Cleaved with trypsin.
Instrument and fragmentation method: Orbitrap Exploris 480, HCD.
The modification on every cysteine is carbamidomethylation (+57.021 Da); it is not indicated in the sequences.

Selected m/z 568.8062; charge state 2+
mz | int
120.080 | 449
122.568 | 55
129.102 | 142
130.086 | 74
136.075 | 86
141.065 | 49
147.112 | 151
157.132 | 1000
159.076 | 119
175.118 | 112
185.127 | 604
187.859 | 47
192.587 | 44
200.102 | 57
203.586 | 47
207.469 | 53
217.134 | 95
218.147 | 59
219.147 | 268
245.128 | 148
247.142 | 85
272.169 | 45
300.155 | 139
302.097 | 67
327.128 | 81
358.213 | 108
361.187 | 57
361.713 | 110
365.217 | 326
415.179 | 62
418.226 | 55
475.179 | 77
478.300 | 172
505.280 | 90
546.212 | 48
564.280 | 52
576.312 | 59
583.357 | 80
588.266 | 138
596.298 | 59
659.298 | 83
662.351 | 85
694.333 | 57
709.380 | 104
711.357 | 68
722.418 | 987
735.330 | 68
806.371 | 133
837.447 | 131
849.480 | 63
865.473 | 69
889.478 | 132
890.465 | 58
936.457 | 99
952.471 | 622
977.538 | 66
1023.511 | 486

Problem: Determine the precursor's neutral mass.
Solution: 1135.598 Da, i.e. (m/z − 1.00728) × 2.

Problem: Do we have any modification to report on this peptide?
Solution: No, nothing to report.

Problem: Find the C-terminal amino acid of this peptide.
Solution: K (lysine).

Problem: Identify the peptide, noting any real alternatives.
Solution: LADDPFLFAK (90%)

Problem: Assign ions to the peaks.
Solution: 147.11: y1 | 218.15: y2 | 365.22: y3 | 478.30: y4 | 722.42: y6 | 361.71: y6(2+) | 837.45: y7 | 952.47: y8 | 1023.51: y9 | 185.13: b2 | 300.16: b3 | 415.18: b4 | 659.30: b6 | 129.10: y1-H2O | 130.09: y1-NH3 | 157.13: a2 | 217.13: PF-CO internal | 245.13: PF internal | 302.10: ADD internal | 358.21: PFL internal | 475.18: DDPF internal | 505.28: PFLF internal | 576.31: PFLFA internal | 120.08: immonium F

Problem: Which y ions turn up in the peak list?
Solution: y1, y2, y3, y4, y6, y7, y8 and y9.

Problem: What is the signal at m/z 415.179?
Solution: It is b4 at m/z 415.179: the first 4 residues (LADD), charge 1+.